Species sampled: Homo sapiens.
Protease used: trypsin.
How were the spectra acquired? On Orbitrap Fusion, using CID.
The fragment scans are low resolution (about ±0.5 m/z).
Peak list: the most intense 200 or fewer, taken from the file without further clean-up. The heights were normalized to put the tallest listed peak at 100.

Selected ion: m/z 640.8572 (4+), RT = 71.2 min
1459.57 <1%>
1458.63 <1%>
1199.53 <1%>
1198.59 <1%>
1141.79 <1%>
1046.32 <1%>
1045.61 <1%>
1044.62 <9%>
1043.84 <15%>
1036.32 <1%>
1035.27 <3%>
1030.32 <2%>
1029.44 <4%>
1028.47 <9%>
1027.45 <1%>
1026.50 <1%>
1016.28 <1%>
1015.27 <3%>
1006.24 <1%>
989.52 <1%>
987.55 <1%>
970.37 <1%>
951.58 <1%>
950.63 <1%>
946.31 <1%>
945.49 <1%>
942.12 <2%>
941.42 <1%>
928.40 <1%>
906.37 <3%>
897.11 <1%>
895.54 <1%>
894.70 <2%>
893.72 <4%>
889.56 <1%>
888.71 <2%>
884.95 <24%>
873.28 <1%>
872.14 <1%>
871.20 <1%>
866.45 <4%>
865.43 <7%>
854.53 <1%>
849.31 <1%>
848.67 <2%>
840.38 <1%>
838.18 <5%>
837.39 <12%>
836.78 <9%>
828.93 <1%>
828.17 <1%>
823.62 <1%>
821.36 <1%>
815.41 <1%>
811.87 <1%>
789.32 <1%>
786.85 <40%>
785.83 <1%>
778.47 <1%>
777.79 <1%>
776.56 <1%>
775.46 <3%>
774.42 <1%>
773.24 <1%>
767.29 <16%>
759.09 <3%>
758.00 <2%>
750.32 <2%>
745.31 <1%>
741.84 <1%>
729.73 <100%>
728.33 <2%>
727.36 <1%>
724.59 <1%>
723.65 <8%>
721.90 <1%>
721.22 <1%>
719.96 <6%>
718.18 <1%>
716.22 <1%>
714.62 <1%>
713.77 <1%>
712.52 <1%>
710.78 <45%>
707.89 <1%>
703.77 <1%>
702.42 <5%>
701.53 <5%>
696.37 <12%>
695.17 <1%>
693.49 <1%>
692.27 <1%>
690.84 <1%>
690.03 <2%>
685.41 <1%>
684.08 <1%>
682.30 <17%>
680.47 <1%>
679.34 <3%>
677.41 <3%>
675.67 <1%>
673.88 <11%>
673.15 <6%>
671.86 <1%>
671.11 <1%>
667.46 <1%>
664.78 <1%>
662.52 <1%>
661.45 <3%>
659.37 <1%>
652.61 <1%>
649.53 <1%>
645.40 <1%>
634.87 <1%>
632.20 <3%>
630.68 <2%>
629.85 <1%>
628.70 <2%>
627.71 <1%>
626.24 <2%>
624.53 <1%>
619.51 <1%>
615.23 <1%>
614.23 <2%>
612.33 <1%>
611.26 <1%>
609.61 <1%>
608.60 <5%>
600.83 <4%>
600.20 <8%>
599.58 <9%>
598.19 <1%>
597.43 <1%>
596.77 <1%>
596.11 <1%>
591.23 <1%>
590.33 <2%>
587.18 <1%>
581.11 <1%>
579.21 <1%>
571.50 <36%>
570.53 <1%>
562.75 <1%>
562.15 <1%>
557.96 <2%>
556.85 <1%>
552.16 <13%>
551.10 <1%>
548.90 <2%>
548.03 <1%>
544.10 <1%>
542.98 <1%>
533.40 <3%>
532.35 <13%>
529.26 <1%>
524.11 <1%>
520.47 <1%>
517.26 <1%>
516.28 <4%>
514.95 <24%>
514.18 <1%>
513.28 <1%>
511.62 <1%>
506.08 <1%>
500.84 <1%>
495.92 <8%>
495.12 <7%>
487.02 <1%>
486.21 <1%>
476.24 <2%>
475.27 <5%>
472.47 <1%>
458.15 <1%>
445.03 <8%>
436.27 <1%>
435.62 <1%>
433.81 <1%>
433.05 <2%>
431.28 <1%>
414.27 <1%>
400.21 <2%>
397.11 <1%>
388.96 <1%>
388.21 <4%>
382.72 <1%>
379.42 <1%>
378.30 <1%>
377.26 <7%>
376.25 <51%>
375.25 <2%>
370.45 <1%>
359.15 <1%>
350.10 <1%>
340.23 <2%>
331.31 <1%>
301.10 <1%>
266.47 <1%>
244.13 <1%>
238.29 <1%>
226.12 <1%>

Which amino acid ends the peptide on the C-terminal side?
Lysine (K)

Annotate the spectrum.
y1 +K(+229.16) (376.25); y2 +V (475.27); y3 +G (532.35); y5 +NE (775.46); y5^2 (388.21); y6 +L (888.71); y8^2 +LT (552.16); y9^2 +I (608.60); y10^2 +F (682.30); y11^2 +G (710.78); y12^2 +I (767.29); b3 +(+229.16)-SQA (516.28); b4 +Y (679.34); b6 +AD (865.43); b7 +Y (1028.47); b7^2 (514.95); b8^2 +I (571.50); b11^2 +GFI (729.73); b12^2 +L (786.85); b13^2 +T (836.78); b14^2 +L (893.72); b17^2 +NEG (1043.84); y11-H2O^2 (701.53); y6^2 or b2 (445.03); y9-H2O^2 or b9^2 (599.58); b14-H2O^2 or b14-NH3^2 (884.95); y1+i (377.26); y2+i (476.24); b3+i (517.26); y3+i (533.40); b4+i (680.47); y5+i (776.56); b6+i (866.45); y6+i (889.56); b7+i (1029.44)

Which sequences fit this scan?
(+229.16)-SQAYADYIGFILTLNEGVK(+229.16) - confident, 99%

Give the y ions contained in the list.
y1, y2, y3, y5, y6, y8, y9, y10, y11 and y12.

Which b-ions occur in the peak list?
b3, b4, b6, b7, b8, b11, b12, b13, b14 and b17.

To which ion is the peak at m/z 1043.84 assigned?
Ion: b17^2. m/z: 1043.84. Corresponds to the first 17 residues (SQAYADYIGFILTLNEG), charge 2+.

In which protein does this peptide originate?
Serine/threonine-protein phosphatase 2A activator (PTPA, Q15257), residues 42 to 60.